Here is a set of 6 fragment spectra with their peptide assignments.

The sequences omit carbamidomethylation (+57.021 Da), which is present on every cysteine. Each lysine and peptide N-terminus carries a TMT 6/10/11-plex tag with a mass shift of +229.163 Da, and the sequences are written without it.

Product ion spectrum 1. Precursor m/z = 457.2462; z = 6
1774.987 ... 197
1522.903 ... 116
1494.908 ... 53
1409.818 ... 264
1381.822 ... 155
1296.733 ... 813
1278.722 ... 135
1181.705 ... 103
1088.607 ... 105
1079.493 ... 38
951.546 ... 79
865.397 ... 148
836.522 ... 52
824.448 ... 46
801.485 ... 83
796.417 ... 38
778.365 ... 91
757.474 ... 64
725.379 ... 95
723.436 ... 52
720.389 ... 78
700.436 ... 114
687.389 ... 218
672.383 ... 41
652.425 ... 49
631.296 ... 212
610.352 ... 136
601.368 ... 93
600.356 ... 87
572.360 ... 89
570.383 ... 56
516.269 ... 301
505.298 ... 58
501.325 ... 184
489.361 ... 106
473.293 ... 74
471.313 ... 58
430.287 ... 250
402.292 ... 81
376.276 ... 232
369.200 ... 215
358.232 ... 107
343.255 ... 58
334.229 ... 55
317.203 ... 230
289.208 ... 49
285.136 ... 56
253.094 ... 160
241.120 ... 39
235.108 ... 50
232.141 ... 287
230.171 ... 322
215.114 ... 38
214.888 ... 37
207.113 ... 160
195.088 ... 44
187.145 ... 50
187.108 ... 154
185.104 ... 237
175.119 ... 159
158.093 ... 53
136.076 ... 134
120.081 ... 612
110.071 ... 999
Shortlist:
1. SIAADHKDLIHDVSFDFHGR - 99%
Bonds covered: 19 of 19; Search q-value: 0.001; Organism: Homo sapiens
Marked peaks: 110.071 -> H immonium, 120.081 -> F immonium, 158.093 -> y1-NH3, 175.119 -> y1, 185.104 -> y3^2+, 187.108 -> int. VS, 195.088 -> int. HG, 207.113 -> int. SF-CO, 215.114 -> y2-NH3, 230.171 -> cleaved tag, 232.141 -> y2, 235.108 -> int. SF, 253.094 -> int. DH, 285.136 -> int. FH, 289.208 -> a1, 317.203 -> b1, 369.200 -> y3, 402.292 -> a2, 430.287 -> b2, 473.293 -> int. KD, 501.325 -> b3, 516.269 -> y4, 572.360 -> b4, 610.352 -> int. DHK, 631.296 -> y5, 687.389 -> b5, 723.436 -> int. HKDL, 725.379 -> int. DHKD, 778.365 -> y6, 824.448 -> b6, 865.397 -> y7, 1079.493 -> y9, 1181.705 -> b7, 1278.722 -> b8-H2O, 1296.733 -> b8, 1381.822 -> a9, 1409.818 -> b9, 1494.908 -> a10, 1522.903 -> b10, 1774.987 -> b12

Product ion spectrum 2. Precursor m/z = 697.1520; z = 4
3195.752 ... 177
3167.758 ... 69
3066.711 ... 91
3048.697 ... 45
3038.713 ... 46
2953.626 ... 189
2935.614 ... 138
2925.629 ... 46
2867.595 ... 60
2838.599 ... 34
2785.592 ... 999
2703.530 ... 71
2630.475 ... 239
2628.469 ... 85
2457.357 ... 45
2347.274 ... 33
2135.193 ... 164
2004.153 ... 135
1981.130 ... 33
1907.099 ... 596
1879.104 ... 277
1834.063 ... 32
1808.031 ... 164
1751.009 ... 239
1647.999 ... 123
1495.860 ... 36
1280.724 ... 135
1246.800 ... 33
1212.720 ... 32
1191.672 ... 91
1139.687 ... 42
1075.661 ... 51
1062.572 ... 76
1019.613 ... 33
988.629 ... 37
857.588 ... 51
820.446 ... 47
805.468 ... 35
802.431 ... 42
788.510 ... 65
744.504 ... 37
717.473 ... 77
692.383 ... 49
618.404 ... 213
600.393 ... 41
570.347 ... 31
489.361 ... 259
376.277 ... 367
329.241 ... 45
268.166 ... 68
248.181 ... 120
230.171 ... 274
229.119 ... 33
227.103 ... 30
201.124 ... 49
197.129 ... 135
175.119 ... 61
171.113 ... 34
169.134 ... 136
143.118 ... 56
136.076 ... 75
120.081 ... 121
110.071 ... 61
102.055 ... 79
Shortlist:
1. VSFELFADKVPKTAENFR - 90%
Bonds covered: 8 of 17; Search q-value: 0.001; Organism: Homo sapiens
Marked peaks: 102.055 -> E immonium, 120.081 -> F immonium, 175.119 -> y1, 230.171 -> cleaved tag, 329.241 -> b1, 692.383 -> b4, 805.468 -> b5, 1191.672 -> y8, 1495.860 -> b9, 1647.999 -> y10, 1834.063 -> y12, 1981.130 -> y13, 2457.357 -> y17, 2785.592 -> precursor

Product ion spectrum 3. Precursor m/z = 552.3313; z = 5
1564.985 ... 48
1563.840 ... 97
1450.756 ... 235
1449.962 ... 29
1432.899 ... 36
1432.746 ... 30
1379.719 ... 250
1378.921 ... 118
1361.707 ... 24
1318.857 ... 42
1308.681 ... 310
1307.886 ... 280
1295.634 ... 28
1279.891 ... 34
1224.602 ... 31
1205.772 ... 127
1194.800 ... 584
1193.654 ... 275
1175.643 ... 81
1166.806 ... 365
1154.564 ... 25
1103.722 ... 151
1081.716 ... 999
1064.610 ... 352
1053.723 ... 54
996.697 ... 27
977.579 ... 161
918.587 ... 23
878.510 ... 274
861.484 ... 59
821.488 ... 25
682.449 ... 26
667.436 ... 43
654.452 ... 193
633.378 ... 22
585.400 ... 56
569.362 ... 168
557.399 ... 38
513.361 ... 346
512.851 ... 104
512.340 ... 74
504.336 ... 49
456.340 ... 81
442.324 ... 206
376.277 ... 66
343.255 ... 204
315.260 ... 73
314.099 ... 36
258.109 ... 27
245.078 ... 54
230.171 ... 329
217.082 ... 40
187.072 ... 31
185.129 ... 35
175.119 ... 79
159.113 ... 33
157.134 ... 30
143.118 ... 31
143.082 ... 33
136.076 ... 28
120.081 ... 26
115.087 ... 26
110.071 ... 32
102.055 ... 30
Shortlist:
1. IVAPGKGILAADESVGSMAKR - 99%
Bonds covered: 16 of 20; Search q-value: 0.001; Organism: Homo sapiens
Marked peaks: 102.055 -> E immonium, 115.087 -> int. AA-CO, 143.082 -> int. AA, 157.134 -> int. LA-CO, 175.119 -> y1, 185.129 -> int. LA, 187.072 -> int. AD, 217.082 -> int. ES, 230.171 -> cleaved tag, 245.078 -> int. DE, 258.109 -> int. AAD, 315.260 -> a1, 343.255 -> b1, 442.324 -> b2, 504.336 -> b6-NH3^2+, 512.340 -> int. PGK, 512.851 -> b6^2+, 513.361 -> b3, 569.362 -> int. PGKG, 654.452 -> b9^2+, 667.436 -> b5, 682.449 -> int. PGKGI, 821.488 -> y5, 861.484 -> y6-NH3, 878.510 -> y6, 977.579 -> y7, 1053.723 -> a7, 1064.610 -> y8, 1081.716 -> b7, 1166.806 -> a8, 1175.643 -> y9-H2O, 1193.654 -> y9, 1194.800 -> b8, 1279.891 -> a9, 1307.886 -> b9, 1308.681 -> y10, 1361.707 -> y11-H2O, 1378.921 -> b10, 1379.719 -> y11, 1432.746 -> y12-H2O, 1449.962 -> b11, 1450.756 -> y12, 1563.840 -> y13, 1564.985 -> b12

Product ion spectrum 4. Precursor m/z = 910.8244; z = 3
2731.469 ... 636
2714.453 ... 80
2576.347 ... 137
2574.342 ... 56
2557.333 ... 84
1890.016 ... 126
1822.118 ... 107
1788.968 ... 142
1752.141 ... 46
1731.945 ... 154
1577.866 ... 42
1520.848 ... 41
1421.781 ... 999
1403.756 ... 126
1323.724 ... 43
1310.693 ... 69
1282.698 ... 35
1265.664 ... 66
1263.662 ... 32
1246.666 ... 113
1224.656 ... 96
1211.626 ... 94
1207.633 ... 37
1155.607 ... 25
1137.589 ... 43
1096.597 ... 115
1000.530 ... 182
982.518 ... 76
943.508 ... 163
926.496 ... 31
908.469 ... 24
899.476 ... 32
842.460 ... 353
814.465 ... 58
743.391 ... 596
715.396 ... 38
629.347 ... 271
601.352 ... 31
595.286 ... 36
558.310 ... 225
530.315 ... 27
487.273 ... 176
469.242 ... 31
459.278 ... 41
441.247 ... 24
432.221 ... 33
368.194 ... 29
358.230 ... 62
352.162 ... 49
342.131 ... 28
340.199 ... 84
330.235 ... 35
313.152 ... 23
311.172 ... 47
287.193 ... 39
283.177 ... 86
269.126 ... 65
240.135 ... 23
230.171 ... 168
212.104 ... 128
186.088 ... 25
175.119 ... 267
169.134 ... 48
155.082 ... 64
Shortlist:
1. GAEAANVTGPGGVPVQGSKYAADR - 99%
Bonds covered: 17 of 23; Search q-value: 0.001; Organism: Homo sapiens
Marked peaks: 155.082 -> int. GP, 175.119 -> y1, 186.088 -> int. AN, 212.104 -> int. GPG, 230.171 -> cleaved tag, 269.126 -> int. GPGG, 287.193 -> b1, 311.172 -> int. PGGV, 313.152 -> int. TGPG, 330.235 -> a2, 358.230 -> b2, 432.221 -> y4, 459.278 -> a3, 469.242 -> int. PVQGS, 487.273 -> b3, 530.315 -> a4, 558.310 -> b4, 595.286 -> y5, 601.352 -> a5, 629.347 -> b5, 715.396 -> a6, 743.391 -> b6, 814.465 -> a7, 842.460 -> b7, 943.508 -> b8, 982.518 -> b9-H2O, 1000.530 -> b9, 1096.597 -> y8, 1207.633 -> y9-NH3, 1211.626 -> b12, 1224.656 -> y9, 1282.698 -> a13, 1310.693 -> b13, 1323.724 -> y10, 1403.756 -> y11-NH3

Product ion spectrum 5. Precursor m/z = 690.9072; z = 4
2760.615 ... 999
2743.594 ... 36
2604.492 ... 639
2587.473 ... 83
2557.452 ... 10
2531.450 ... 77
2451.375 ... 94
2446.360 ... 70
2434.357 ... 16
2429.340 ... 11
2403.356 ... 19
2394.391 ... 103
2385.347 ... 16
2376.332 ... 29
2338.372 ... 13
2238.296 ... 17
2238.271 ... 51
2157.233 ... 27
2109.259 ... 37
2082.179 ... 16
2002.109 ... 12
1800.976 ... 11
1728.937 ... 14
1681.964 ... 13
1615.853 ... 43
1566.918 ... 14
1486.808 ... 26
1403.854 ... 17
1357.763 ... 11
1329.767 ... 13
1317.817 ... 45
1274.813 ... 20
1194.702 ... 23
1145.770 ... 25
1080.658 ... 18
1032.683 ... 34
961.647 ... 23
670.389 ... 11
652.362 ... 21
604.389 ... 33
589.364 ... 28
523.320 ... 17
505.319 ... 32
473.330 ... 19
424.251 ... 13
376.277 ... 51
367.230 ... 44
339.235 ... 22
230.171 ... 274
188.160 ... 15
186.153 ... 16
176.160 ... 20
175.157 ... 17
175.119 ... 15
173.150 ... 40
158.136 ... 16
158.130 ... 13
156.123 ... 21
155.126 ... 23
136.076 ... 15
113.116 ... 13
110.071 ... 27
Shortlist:
1. HGVEAKNYEEIAKVEK - 99%
Bonds covered: 14 of 15; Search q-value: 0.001; Organism: Homo sapiens
Marked peaks: 110.071 -> H immonium, 136.076 -> Y immonium, 230.171 -> cleaved tag, 339.235 -> a1, 367.230 -> b1, 376.277 -> y1, 424.251 -> b2, 505.319 -> y2, 523.320 -> b3, 604.389 -> y3, 652.362 -> b4, 961.647 -> y4, 1032.683 -> y5, 1080.658 -> b6, 1145.770 -> y6, 1194.702 -> b7, 1274.813 -> y7, 1329.767 -> a8, 1357.763 -> b8, 1403.854 -> y8, 1486.808 -> b9, 1566.918 -> y9, 1615.853 -> b10, 1728.937 -> b11, 2109.259 -> y12, 2157.233 -> b13, 2238.296 -> y13, 2385.347 -> b15, 2394.391 -> y15, 2760.615 -> precursor

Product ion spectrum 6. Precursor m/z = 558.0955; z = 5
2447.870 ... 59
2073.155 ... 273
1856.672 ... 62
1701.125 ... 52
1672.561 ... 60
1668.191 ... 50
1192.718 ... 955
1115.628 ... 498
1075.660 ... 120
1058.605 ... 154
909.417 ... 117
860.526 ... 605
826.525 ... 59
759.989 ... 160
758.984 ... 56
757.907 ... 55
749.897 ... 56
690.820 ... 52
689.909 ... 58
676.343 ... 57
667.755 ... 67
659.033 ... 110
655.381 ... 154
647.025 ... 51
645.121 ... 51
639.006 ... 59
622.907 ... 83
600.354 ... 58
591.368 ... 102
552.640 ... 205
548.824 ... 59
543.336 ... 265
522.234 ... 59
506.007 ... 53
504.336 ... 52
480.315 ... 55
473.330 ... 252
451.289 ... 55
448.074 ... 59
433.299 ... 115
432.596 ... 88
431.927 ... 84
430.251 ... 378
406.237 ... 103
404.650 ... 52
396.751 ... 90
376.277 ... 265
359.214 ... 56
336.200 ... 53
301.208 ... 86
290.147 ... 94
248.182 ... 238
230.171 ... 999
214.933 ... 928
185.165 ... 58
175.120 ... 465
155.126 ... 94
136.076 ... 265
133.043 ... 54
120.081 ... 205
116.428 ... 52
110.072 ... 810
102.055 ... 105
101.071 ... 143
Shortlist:
1. EAIQCVDNNQSVLVSAHTSAGK - 90%
Bonds covered: 8 of 21; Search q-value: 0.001; Organism: Homo sapiens
Marked peaks: 101.071 -> Q immonium, 102.055 -> E immonium, 110.072 -> H immonium, 133.043 -> C(cam) immonium, 230.171 -> cleaved tag, 359.214 -> b1, 376.277 -> y1, 406.237 -> y6-H2O^2+, 430.251 -> b2, 433.299 -> y2, 504.336 -> y3, 543.336 -> b3, 591.368 -> y4, 600.354 -> y10^2+

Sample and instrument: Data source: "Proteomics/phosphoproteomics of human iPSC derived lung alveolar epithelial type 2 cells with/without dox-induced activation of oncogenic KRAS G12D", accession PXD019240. Biological source: Homo sapiens. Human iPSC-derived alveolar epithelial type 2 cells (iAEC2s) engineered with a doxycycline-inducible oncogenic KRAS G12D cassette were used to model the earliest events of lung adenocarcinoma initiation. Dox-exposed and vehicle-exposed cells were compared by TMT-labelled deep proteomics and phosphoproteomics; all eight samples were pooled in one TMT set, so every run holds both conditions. Proteolysis was carried out with trypsin. Instrument = Q Exactive HF-X. Fragments with a clear isotope pattern were recalculated as singly charged ions.